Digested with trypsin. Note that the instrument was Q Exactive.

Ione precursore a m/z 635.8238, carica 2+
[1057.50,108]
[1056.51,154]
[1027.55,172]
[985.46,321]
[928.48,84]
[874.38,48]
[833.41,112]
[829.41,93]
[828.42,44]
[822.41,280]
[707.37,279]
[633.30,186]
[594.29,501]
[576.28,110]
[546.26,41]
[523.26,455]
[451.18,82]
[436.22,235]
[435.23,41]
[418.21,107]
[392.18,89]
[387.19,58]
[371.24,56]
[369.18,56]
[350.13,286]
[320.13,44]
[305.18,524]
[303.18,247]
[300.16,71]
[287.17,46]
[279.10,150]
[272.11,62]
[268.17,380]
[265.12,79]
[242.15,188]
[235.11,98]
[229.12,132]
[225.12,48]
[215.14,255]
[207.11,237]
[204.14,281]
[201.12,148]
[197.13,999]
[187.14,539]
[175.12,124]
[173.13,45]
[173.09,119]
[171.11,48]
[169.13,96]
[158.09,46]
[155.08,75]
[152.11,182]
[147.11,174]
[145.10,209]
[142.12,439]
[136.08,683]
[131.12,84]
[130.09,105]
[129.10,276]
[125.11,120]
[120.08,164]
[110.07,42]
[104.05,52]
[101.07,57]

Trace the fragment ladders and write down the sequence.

With m/z 635.8238 and charge 2+, the precursor has a neutral mass of 1269.633 Da.

y ions: C-terminus first, starting mass water plus a proton (19.018):
y1 147.11: +128.09 = K
y2 204.14: +57.03 = G
y3 305.18: +101.04 = T
y4 436.22: +131.04 = M
y5 523.26: +87.04 = S
y6 594.29: +71.03 = A
y7 707.37: +113.08 = L/I
y8 822.41: +115.04 = D
y9 985.46: +163.05 = Y
y10 1056.51: +71.05 = A
From: last y ion; to: whole peptide (MH+); difference: 214.13 = maybe L/I + T; order not shown

Reading, N- to C-terminus: <gap 214.13>AYDLASMTGK (unresolved stretches are given as masses). L is written for L/I.

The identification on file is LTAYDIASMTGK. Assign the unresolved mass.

214.13 Da is LT, whose residues add up to 214.132.
Whole peptide: calculated 1269.627 Da, measured 1269.633.

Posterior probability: 99%
What each peak is: 147.11 (y1), 204.14 (y2), 305.18 (y3), 436.22 (y4), 523.26 (y5), 594.29 (y6), 707.37 (y7), 822.41 (y8), 985.46 (y9), 1056.51 (y10), 215.14 (b2), 129.10 (y1-H2O), 130.09 (y1-NH3), 287.17 (y3-H2O), 576.28 (y6-H2O), 197.13 (b2-H2O), 268.17 (b3-H2O), 546.26 (b5-H2O), 187.14 (a2), 145.10 (int TA-CO), 155.08 (int TA-H2O), 173.09 (int TA), 201.12 (int DI-CO), 207.11 (int AY-CO), 229.12 (int DI), 235.11 (int AY), 279.10 (int YD), 300.16 (int DIA), 320.13 (int SMT), 350.13 (int AYD), 387.19 (int DIAS), 392.18 (int YDI), 451.18 (int TAYD), 104.05 (immonium M), 136.08 (immonium Y)